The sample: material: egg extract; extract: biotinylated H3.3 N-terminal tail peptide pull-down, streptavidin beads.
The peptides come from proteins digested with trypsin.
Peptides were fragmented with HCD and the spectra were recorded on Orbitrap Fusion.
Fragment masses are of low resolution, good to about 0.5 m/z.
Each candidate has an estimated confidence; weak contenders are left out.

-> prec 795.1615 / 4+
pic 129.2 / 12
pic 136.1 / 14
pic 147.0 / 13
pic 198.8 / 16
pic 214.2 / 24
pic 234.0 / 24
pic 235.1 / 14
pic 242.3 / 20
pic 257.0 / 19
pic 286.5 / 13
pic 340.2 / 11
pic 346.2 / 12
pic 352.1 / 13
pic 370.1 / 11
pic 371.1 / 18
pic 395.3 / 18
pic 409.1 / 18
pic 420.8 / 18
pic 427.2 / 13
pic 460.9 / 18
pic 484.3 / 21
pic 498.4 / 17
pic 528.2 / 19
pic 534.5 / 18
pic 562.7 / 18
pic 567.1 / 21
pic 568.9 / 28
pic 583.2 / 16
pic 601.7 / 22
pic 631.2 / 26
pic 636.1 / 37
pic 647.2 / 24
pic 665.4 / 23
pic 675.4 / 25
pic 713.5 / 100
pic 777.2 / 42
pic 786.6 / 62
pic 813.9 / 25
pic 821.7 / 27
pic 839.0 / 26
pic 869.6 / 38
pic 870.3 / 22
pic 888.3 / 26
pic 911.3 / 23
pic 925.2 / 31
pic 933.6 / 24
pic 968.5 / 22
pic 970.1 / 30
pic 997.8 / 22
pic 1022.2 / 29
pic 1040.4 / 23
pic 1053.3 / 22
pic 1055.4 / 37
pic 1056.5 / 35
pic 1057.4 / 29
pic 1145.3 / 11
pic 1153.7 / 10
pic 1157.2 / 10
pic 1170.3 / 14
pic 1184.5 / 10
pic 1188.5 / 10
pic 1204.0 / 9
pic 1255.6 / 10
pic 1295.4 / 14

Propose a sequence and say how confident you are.
QLQQQREEKEQLSLQQQSEINQLHSK
Estimated probability: 99%
Runners-up: none in contention

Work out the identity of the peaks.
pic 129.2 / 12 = ?
pic 136.1 / 14 = ?
pic 147.0 / 13 = y1
pic 198.8 / 16 = ?
pic 214.2 / 24 = ?
pic 234.0 / 24 = y2
pic 235.1 / 14 = ?
pic 242.3 / 20 = ?
pic 257.0 / 19 = ?
pic 286.5 / 13 = ?
pic 340.2 / 11 = ?
pic 346.2 / 12 = ?
pic 352.1 / 13 = b3-H2O
pic 370.1 / 11 = b3
pic 371.1 / 18 = y3
pic 395.3 / 18 = ?
pic 409.1 / 18 = ?
pic 420.8 / 18 = ?
pic 427.2 / 13 = ?
pic 460.9 / 18 = ?
pic 484.3 / 21 = y4
pic 498.4 / 17 = ?
pic 528.2 / 19 = y9^2+
pic 534.5 / 18 = ?
pic 562.7 / 18 = ?
pic 567.1 / 21 = ?
pic 568.9 / 28 = ?
pic 583.2 / 16 = ?
pic 601.7 / 22 = ?
pic 631.2 / 26 = ?
pic 636.1 / 37 = ?
pic 647.2 / 24 = ?
pic 665.4 / 23 = ?
pic 675.4 / 25 = ?
pic 713.5 / 100 = y18^3+ or b11^2+
pic 777.2 / 42 = y13^2+
pic 786.6 / 62 = ?
pic 813.9 / 25 = ?
pic 821.7 / 27 = ?
pic 839.0 / 26 = ?
pic 869.6 / 38 = b14^2+
pic 870.3 / 22 = ?
pic 888.3 / 26 = ?
pic 911.3 / 23 = b7
pic 925.2 / 31 = b15-H2O^2+ or b15-NH3^2+
pic 933.6 / 24 = ?
pic 968.5 / 22 = y8
pic 970.1 / 30 = ?
pic 997.8 / 22 = b16^2+
pic 1022.2 / 29 = ?
pic 1040.4 / 23 = b8
pic 1053.3 / 22 = ?
pic 1055.4 / 37 = y9
pic 1056.5 / 35 = ?
pic 1057.4 / 29 = ?
pic 1145.3 / 11 = ?
pic 1153.7 / 10 = ?
pic 1157.2 / 10 = ?
pic 1170.3 / 14 = b19^2+
pic 1184.5 / 10 = ?
pic 1188.5 / 10 = ?
pic 1204.0 / 9 = ?
pic 1255.6 / 10 = ?
pic 1295.4 / 14 = ?

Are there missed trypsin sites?
The peptide has 2, after R6 and K9.

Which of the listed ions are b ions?
b3, b7, b8, b14, b16 and b19.